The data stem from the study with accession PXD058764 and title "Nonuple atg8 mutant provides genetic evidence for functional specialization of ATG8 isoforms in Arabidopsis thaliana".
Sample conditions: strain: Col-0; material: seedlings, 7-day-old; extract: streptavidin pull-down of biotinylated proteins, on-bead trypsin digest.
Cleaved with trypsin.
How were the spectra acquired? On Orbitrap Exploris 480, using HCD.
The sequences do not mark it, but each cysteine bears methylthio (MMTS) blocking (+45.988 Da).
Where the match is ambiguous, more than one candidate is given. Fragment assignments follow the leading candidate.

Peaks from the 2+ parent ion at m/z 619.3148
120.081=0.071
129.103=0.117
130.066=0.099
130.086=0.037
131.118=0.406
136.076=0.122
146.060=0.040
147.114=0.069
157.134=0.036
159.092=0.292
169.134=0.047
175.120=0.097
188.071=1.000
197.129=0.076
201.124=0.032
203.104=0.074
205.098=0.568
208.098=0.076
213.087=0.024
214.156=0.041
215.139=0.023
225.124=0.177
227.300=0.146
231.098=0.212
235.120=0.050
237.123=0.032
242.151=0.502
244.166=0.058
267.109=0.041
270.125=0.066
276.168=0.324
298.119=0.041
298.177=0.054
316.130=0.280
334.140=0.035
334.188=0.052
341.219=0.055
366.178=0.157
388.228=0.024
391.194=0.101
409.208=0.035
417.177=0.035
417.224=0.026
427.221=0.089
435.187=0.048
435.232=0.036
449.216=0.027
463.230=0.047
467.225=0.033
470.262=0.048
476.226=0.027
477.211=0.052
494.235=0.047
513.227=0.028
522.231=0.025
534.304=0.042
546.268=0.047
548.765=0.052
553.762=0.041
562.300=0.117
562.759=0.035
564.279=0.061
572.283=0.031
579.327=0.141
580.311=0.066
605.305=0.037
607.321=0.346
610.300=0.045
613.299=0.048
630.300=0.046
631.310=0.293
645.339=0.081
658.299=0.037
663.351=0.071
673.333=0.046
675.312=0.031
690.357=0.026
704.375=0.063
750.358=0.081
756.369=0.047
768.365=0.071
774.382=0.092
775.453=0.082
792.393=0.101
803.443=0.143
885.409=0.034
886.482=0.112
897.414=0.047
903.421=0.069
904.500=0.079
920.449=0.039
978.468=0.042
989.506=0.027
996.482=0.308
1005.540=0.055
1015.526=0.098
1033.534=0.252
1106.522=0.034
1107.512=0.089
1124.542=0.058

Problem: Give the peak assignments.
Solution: 205.098 y1, 334.140 y2, 435.187 y3, 631.310 y5, 768.365 y6, 897.414 y7, 996.482 y8, 1124.542 y9, 242.151 b2, 341.219 b3, 470.262 b4, 607.321 b5, 704.375 b6, 803.443 b7, 1033.534 b9, 316.130 y2-H2O, 417.177 y3-H2O, 613.299 y5-H2O, 750.358 y6-H2O, 978.468 y8-H2O, 1106.522 y9-H2O, 1107.512 y9-NH3, 225.124 b2-NH3, 886.482 b8-H2O, 1015.526 b9-H2O, 214.156 a2, 579.327 a5, 775.453 a7, 1005.540 a9, 169.134 int. PV-CO, 197.129 int. PV, 201.124 int. VT, 203.104 int. TE-CO, 213.087 int. TE-H2O, 231.098 int. TE, 235.120 int. HP, 267.109 int. EH, 298.177 int. PVT, 334.188 int. HPV, 366.178 int. VEH, 427.221 int. PVTE, 463.230 int. VEHP, 494.235 int. QVEH, 159.092 imm W

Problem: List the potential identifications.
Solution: LQVEHPVTEW
Match confidence: very high

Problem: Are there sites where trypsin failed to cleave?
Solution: No missed cleavages.

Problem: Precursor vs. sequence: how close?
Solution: Computed m/z 619.3142, giving +0.9 ppm error.

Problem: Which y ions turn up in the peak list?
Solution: y1, y2, y3, y5, y6, y7, y8 and y9.

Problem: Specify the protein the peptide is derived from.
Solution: Acetyl-CoA carboxylase 1 (ACC1, Q38970), residues 357 to 366 (not unique: other genes encoding it, 8).